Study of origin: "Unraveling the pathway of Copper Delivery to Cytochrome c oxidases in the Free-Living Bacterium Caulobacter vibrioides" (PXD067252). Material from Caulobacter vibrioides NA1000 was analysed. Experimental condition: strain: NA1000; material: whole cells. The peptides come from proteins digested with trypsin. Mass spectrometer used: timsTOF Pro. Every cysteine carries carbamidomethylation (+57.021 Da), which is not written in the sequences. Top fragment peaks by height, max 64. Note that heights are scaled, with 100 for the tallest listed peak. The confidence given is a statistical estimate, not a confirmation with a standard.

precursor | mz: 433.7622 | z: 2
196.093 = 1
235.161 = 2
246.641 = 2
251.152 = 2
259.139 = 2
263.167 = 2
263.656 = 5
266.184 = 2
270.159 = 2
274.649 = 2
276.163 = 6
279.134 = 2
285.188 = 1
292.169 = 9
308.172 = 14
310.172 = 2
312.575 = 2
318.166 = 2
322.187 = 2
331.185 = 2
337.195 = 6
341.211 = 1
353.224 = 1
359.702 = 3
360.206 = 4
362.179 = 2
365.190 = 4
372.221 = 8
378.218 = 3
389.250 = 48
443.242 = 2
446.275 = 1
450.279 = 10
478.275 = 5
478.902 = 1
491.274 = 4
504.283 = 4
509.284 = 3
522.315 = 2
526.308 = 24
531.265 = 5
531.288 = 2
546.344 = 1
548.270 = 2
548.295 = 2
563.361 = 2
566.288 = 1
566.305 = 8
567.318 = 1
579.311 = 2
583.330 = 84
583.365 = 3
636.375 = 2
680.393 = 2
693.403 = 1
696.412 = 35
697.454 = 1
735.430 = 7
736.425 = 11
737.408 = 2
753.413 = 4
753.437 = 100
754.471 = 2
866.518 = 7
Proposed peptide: LGLGHLTR [99%]
Mods: none; Chemical formula: C38H67N13O10; Precursor mass error: -4.1 ppm; Share of listed intensity explained: 78%; Bond coverage: 6 of 7; Protein match: Porphobilinogen deaminase (hemC, B8GXG1); Position in protein: 188-195; Taxon: Caulobacter vibrioides; Precursor neutral mass: 865.510 Da; Stretches of unproven order: T7-R8
Ion assignments:
mz,ion
276.163,y2
389.250,y3
526.308,y4
263.656,y4++
583.330,y5
292.169,y5++
696.412,y6
753.437,y7
478.275,b5
259.139,y2-NH3
372.221,y3-NH3
509.284,y4-NH3
566.305,y5-NH3
735.430,y7-H2O
266.184,b3-H2O
450.279,a5
866.518,p
308.172,int(LGH)
365.190,int(GLGH)